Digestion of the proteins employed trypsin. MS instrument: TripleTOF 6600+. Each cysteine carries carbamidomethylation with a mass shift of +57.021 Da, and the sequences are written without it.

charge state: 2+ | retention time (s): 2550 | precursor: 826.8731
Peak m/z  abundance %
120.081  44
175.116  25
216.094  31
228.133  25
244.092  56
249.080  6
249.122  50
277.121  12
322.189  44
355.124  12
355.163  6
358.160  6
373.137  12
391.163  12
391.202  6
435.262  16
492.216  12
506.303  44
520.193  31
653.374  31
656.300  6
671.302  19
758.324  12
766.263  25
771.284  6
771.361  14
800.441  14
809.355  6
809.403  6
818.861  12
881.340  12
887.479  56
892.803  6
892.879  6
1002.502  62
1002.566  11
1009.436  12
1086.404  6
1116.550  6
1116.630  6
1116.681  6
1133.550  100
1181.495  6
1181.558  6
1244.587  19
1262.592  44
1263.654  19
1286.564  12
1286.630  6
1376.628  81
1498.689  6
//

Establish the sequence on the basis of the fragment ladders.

With a charge of 2+, the precursor at m/z 826.8731 amounts to 1651.732 Da as a neutral molecule.

y ions in order from the C-terminus, measured from water plus a proton (19.018):
y1 175.116: +156.098 = R
y2 322.189: +147.073 = F
y4 506.303: +184.114 = a gap, perhaps A + L/I
y5 653.374: +147.071 = F
y6 800.441: +147.067 = F
y7 887.479: +87.038 = S
y8 1002.502: +115.023 = D
y9 1133.550: +131.048 = M
y10 1262.592: +129.042 = E
y11 1376.628: +114.036 = N
Remainder from the last y ion to MH+: 276.11 = a gap, perhaps E + F

b ions read from the N-terminal end; the starting point is a proton (1.007):
b2 277.121: +276.114 = a gap, perhaps E + F
b3 391.163: +114.042 = N
b? 766.263: +375.100 = a stretch that the mass alone does not identify

Putting the steps together: <gap 276.114>NEMDSFF<gap 184.114>FR. This is not a full sequence.

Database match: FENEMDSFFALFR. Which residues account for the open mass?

FE accounts for the 276.114 gap (calc. 276.111).
AL accounts for the 184.114 gap (calc. 184.121).
Total: 1651.734 Da calculated, 1651.732 Da from the precursor.

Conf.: 0.99
Fragment ions:
175.116	y1
322.189	y2
506.303	y4
653.374	y5
800.441	y6
887.479	y7
1002.502	y8
1133.550	y9
1262.592	y10
1376.628	y11
277.121	b2
391.163	b3
766.263	b6
1244.587	y10-H2O
249.122	a2
244.092	internal-EN
355.124	internal-ENE-H2O
373.137	internal-ENE
120.081	imm F